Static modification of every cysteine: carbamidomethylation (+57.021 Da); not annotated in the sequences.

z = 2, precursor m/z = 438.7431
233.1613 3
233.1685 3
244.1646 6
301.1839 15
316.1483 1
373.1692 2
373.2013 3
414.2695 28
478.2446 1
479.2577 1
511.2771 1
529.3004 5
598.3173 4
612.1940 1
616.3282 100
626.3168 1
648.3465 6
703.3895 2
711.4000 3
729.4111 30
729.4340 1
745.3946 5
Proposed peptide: FISDLGPK (confidence 99%)
Modified residues: none; Backbone bonds with an ion: 6 of 7; Protein match: Arginine N-succinyltransferase, beta chain (CCNA_00617, A0A0H3C7E0); Residues: 214-221; Species: Caulobacter vibrioides; Neutral mass: 875.472 Da; Residues whose order the peaks leave open: P7-K8
Peaks accounted for:
233.1613 3 a2
233.1685 3 none
244.1646 6 y2
301.1839 15 y3
316.1483 1 internal ISD
373.1692 2 internal SDLG
373.2013 3 none
414.2695 28 y4
478.2446 1 none
479.2577 1 none
511.2771 1 none
529.3004 5 y5
598.3173 4 y6-H2O
612.1940 1 none
616.3282 100 y6
626.3168 1 none
648.3465 6 none
703.3895 2 none
711.4000 3 y7-H2O
729.4111 30 y7
729.4340 1 none
745.3946 5 none

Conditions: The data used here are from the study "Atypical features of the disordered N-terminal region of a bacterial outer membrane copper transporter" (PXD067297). Organism of origin: Caulobacter vibrioides NA1000. Sample details: strain: NA1000; medium: PYE. Digestion enzyme: trypsin. MS/MS acquired on timsTOF Pro.